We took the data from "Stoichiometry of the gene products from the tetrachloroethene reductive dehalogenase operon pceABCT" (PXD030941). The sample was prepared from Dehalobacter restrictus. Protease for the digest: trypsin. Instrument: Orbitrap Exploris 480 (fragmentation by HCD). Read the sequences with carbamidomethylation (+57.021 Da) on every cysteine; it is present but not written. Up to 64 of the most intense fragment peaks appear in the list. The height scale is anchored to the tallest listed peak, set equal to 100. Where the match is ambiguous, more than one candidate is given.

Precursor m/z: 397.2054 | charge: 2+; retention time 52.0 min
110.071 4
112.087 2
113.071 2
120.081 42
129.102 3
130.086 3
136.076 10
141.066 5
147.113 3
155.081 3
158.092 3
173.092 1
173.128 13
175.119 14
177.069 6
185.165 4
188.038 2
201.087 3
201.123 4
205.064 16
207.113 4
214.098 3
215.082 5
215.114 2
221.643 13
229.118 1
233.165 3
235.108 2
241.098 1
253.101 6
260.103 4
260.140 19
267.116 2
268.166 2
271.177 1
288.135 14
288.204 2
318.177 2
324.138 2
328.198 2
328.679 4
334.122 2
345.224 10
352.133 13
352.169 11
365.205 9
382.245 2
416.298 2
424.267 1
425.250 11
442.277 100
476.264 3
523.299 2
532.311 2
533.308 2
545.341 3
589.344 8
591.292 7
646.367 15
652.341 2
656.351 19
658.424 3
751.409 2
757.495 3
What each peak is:
mz,ion
175.119,y1
288.204,y2
345.224,y3
442.277,y4
221.643,y4 2+
589.344,y5
646.367,y6
205.064,b2
352.133,b3
158.092,y1-NH3
271.177,y2-NH3
328.198,y3-NH3
424.267,y4-H2O
425.250,y4-NH3
141.066,b2-CH4SO
288.135,b3-CH4SO
334.122,b3-H2O
177.069,a2
324.138,a3
365.205,precursor-CH4SO 2+
155.081,PG internal
268.166,PGL internal
112.087,imm. R-NH3
120.081,imm. F
Best candidate: M[+15.9949]GFPGLR
Confidence: 99%
PTMs: oxidation on M1
Formula: C35H56N10O9S
Calculated mass: 792.3952 Da
Bonds covered: 6 of 6
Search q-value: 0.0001
Species: Dehalobacter restrictus
Probably mixed in: AYAEVLELRK, 3+, precursor 397.90. Ions: y1 147.113, b2 235.108, y3 416.298, y4 545.341, y5 658.424, y6 757.495